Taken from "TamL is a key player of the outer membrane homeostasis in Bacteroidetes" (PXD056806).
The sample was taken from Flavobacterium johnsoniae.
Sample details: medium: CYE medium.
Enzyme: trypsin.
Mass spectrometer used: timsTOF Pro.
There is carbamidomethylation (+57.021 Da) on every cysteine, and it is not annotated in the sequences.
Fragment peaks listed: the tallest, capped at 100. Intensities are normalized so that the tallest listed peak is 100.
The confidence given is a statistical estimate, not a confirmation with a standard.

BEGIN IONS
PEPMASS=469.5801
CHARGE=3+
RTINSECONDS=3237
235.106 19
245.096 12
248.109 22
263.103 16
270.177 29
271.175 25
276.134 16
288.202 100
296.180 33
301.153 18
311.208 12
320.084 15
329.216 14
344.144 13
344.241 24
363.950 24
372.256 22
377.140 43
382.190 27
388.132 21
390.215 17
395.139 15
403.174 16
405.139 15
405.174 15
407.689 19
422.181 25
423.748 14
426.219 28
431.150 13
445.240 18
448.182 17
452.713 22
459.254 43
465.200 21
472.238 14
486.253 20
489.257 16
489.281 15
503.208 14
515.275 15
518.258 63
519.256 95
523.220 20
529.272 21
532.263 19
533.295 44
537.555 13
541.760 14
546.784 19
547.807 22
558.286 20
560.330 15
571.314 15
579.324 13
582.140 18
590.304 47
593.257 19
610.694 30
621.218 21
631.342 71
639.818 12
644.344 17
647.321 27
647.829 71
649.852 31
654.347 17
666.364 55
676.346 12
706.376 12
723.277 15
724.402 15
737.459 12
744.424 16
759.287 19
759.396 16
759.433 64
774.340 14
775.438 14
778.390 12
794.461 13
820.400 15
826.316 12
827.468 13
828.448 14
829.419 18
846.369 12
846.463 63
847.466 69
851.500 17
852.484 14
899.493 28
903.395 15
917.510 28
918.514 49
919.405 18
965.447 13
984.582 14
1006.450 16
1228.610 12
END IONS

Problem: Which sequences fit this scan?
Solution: LNDFASKLDDIR
Probability correct: 0.99

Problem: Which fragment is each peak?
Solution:
288.20  y2
518.26  y4
631.34  y5
759.43  y6
846.46  y7
917.51  y8
459.25  y8(2+)
590.30  y10(2+)
647.32  y11(2+)
445.24  b8(2+)
271.18  y2-17
828.45  y7-18
899.49  y8-18
311.21  int(SKL-18)
329.22  int(SKL)
344.14  int(LDD)
448.18  int(NDFA)
472.24  int(KLDD)
847.47  y7 M+1

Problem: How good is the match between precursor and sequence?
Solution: By calculation the m/z is 469.5807, which means an error of -1.2 ppm.

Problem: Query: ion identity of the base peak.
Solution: At m/z 288.202: y2, corresponding to the last 2 residues (IR), charge 1+.